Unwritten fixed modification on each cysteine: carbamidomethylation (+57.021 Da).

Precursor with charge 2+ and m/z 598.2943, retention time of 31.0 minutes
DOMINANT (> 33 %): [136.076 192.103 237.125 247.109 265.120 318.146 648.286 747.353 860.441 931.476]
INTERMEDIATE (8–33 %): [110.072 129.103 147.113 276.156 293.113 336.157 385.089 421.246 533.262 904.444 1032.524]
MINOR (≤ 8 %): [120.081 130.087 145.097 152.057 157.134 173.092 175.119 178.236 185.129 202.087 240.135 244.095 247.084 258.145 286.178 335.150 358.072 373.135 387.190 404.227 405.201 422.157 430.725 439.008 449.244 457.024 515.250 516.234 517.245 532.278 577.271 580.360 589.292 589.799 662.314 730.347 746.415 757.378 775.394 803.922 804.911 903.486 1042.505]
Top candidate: YTALVDQEEK
Certainty: high, 99%
Modifications: none
Monoisotopic mass: 1194.5768 Da
Precursor error: -2.3 ppm
Explained intensity: 78%
Backbone bonds with an ion: 9 of 9
Taxon: Mus musculus
Observed mass: 1194.574 Da
Stretches of unproven order: none
Matched peaks: y1-H2O = 129.10 | y1-NH3 = 130.09 | imm Y = 136.08 | int(TA-CO) = 145.10 | y1 = 147.11 | int(AL-CO) = 157.13 | int(TA) = 173.09 | int(AL) = 185.13 | a2 = 237.13 | int(DQ) = 244.10 | b2-H2O = 247.11 | y2-H2O = 258.15 | b2 = 265.12 | y2 = 276.16 | int(TAL) = 286.18 | b3-H2O = 318.15 | b3 = 336.16 | int(DQE) = 373.14 | y3-H2O = 387.19 | y3 = 405.20 | a4 = 421.25 | y7++ = 430.73 | b4 = 449.24 | y4-H2O = 515.25 | y4-NH3 = 516.23 | y4 = 533.26 | p-H2O++ = 589.29 | y5 = 648.29 | y6 = 747.35 | y7 = 860.44 | y8 = 931.48 | y9 = 1032.52

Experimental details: The sample was obtained from Mus musculus. The sample: material: hematopoietic stem cells. Digestion was done with trypsin. What were the spectra measured on? Orbitrap Fusion Lumos.